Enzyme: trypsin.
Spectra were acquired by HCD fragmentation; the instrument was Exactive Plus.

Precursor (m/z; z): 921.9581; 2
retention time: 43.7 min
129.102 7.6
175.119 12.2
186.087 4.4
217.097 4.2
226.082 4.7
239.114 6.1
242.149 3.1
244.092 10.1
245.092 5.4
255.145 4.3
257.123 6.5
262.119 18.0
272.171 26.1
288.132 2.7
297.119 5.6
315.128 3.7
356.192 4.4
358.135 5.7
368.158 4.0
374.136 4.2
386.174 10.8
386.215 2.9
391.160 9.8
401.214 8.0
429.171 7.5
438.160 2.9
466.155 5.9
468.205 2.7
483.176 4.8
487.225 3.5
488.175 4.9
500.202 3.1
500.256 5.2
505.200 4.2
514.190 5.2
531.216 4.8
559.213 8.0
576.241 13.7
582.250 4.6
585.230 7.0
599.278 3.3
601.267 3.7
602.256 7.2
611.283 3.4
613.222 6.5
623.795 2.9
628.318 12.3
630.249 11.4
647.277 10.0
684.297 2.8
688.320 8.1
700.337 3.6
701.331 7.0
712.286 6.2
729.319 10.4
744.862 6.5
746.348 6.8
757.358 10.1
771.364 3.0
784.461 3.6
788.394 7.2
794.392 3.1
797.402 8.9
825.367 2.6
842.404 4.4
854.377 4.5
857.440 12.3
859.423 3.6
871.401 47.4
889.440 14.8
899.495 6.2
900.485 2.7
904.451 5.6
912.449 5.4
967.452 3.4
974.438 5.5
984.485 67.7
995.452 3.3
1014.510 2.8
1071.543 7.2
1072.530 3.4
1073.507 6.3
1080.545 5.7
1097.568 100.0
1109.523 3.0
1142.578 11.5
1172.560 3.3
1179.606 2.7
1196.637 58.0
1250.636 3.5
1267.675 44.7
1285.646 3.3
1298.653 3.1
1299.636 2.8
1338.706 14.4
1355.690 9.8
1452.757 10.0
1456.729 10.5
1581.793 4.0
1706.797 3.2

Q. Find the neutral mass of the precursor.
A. The expression (m/z − 1.00728) × 2 evaluates to 1841.902 Da.

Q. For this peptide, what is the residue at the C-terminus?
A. R, that is, arginine.

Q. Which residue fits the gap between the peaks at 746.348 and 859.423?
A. Taking the difference yields 113.075, in agreement with leucine or isoleucine (L/I), residue mass 113.084.

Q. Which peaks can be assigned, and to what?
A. 175.119 y1, 186.087 internal NA, 226.082 internal NE-H2O, 242.149 internal AAV, 244.092 internal NE, 245.092 b2-NH3, 255.145 y2-NH3, 257.123 internal NAA, 262.119 b2, 272.171 y2, 297.119 internal ENA-H2O, 315.128 internal ENA, 356.192 internal NAAV, 358.135 internal NEN, 374.136 b3-NH3, 386.215 y3, 391.160 b3, 429.171 internal NENA, 488.175 b4-NH3, 500.256 y4, 505.200 b4, 559.213 b5-NH3, 576.241 b5, 611.283 y5-NH3, 628.318 y5, 630.249 b6-NH3, 647.277 b6, 729.319 b7-NH3, 746.348 b7, 757.358 y6, 842.404 b8-NH3, 854.377 y7-NH3, 859.423 b8, 871.401 y7, 967.452 y8-NH3, 984.485 y8, 1080.545 y9-NH3, 1097.568 y9, 1179.606 y10-NH3, 1196.637 y10, 1250.636 y11-NH3, 1267.675 y11, 1338.706 y12, 1452.757 y13, 1581.793 y14

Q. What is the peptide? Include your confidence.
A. FNENAAVIINEQNNPR, probability 99%

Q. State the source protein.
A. Large ribosomal subunit protein uL14 (rplN, Q2RFQ7), residues 79 to 94.

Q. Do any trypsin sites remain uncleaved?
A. None were missed.